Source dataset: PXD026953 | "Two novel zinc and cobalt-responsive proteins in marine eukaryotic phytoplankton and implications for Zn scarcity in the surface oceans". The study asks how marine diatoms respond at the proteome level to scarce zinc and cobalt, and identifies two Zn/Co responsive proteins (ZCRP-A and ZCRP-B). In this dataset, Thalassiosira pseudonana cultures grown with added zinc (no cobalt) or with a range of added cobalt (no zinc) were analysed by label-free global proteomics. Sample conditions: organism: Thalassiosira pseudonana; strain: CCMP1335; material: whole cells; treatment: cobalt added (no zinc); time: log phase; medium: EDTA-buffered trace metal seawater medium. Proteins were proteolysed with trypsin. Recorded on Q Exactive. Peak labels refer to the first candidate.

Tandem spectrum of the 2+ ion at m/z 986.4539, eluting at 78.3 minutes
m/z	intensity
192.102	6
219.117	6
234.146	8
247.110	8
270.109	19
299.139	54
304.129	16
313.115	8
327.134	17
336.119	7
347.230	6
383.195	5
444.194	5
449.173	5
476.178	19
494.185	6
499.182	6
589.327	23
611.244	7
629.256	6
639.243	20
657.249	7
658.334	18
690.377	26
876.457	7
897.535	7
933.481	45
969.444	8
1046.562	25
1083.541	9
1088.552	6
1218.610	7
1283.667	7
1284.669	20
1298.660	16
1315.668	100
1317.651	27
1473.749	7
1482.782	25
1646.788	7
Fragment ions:
- y2+, 234.146
- y3+, 347.230
- y6+, 589.327
- y7+, 690.377
- y8+, 876.457
- y9+, 933.481
- y10+, 1046.562
- y12+, 1218.610
- y13+, 1315.668
- y13++, 658.334
- y15+, 1473.749
- b2+, 327.134
- b4+, 499.182
- b6+, 657.249
- b6-H2O+, 639.243
- a2+, 299.139
- a6+, 629.256
- internal PGD, 270.109
- internal YGD, 336.119
- internal PGDI, 383.195
Candidates, best first: {"YYGDGTPGDIGWTGGQLSK": 0.99}
Calculated mass: 1970.9010 Da
Precursor mass error: -3.9 ppm
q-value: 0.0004
Observed mass: 1970.893 Da